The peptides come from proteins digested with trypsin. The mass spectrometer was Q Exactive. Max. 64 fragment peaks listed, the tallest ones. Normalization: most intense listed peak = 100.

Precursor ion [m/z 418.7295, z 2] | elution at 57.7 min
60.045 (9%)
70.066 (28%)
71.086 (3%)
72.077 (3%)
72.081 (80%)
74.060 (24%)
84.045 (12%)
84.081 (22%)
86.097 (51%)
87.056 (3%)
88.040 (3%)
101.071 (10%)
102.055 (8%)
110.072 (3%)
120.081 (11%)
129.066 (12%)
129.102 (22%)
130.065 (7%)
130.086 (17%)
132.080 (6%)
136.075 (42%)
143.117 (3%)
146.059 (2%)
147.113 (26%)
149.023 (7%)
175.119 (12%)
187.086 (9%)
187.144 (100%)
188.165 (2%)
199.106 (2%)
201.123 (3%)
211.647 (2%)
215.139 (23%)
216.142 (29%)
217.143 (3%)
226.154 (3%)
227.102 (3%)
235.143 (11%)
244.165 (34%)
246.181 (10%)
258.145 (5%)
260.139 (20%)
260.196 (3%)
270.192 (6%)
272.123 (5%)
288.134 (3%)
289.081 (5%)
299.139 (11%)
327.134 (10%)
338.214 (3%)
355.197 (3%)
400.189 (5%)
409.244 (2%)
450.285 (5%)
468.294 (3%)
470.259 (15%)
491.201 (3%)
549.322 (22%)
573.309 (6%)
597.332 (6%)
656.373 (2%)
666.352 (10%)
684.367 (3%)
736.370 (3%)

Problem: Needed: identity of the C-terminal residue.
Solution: Lysine (K).

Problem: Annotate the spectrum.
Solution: y1 +K (147.11); y2 +I (260.20); y5 +TST (549.32); b2 +TW (288.13); y1-H2O (129.10); y1-NH3 (130.09); a1 (74.06); a2 (260.14); Imm-S (60.05); Imm-K-NH3 (84.08); Imm-L/I (86.10)

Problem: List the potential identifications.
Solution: TWTSTIK (prob. 0.85)

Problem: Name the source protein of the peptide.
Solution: DNA topoisomerase 2 (TOP2, P06786), residues 907 to 913.

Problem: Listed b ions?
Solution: b2.

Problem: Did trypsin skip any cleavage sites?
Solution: None.